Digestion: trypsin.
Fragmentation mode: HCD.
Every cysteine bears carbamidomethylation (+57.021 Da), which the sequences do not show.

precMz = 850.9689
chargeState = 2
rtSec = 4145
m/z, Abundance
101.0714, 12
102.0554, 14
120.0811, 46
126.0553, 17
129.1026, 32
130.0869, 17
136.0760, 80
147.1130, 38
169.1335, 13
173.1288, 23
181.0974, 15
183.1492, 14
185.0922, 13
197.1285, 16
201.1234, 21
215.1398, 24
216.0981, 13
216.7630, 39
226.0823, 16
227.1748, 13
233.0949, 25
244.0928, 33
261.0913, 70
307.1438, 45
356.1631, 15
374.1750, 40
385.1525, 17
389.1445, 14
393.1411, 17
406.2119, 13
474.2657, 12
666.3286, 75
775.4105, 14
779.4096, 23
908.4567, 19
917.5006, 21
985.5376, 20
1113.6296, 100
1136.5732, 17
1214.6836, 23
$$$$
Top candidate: EMILTPVSTAALQQAK, probability 90%
PTMs: none; Formula: C74H129N19O24S; Calculated monoisotopic mass: 1699.9179 Da; Matched intensity: 40%; Backbone bonds with an ion: 7 of 15; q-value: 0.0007; Precursor neutral mass: 1699.923 Da; Residues whose order the peaks leave open: E1-M2, P6-V7, S8-L12, Q13-A15
Peaks accounted for:
* 147.11 = y1 +K
* 474.27 = y4 +QQA
* 917.50 = y9
* 1113.63 = y11 +PV
* 1214.68 = y12 +T
* 261.09 = b2 +EM
* 374.18 = b3 +I
* 129.10 = y1-H2O
* 130.09 = y1-NH3
* 201.12 = y2-NH3
* 356.16 = b3-H2O
* 102.06 = a1
* 233.09 = a2
* 101.07 = imm. Q